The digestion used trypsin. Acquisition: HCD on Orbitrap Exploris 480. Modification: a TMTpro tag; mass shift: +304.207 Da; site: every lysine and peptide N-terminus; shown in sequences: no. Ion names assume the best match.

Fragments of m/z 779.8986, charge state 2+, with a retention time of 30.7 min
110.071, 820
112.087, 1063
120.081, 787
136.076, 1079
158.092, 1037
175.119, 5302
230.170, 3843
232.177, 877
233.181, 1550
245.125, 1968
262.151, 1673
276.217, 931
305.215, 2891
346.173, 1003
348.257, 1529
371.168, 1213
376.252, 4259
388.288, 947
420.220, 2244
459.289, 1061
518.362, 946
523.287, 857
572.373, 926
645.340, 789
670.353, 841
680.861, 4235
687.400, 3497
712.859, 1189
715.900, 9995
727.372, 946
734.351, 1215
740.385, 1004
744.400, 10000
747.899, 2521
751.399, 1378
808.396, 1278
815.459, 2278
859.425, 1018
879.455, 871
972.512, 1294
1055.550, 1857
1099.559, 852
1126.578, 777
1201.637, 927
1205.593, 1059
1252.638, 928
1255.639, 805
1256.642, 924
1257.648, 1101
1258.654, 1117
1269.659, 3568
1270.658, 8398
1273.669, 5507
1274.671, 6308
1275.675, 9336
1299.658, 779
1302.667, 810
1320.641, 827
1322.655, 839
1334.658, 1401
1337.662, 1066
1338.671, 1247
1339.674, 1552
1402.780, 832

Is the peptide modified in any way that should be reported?
Yep: oxidation on M2 and oxidation on M7.

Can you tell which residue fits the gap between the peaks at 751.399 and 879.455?
Observed 128.056, residue mass 128.059, matched to glutamine (Q).

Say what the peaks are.
Imm-R-NH3 at 112.087, y(1)-NH3 at 158.092, y(1) at 175.119, y(2)-NH3 at 245.125, y(2) at 262.151, cleaved tag at 305.215, y(3)-NH3 at 346.173, a(1) at 348.257, b(1) at 376.252, y(4) at 420.220, b(2)-CH4SO at 459.289, b(2) at 523.287, b(3)-CH4SO at 572.373, b(4)-CH4SO at 687.400, y(7)-CH4SO at 744.400, p-CH4SO^2 at 747.899, b(4) at 751.399, y(7) at 808.396, b(5)-CH4SO at 815.459, y(8)-CH4SO at 859.425, b(5) at 879.455, y(9)-CH4SO at 972.512

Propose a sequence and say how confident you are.
AM(ox)LDQLM(ox)GTSR
Assignment confidence: 99%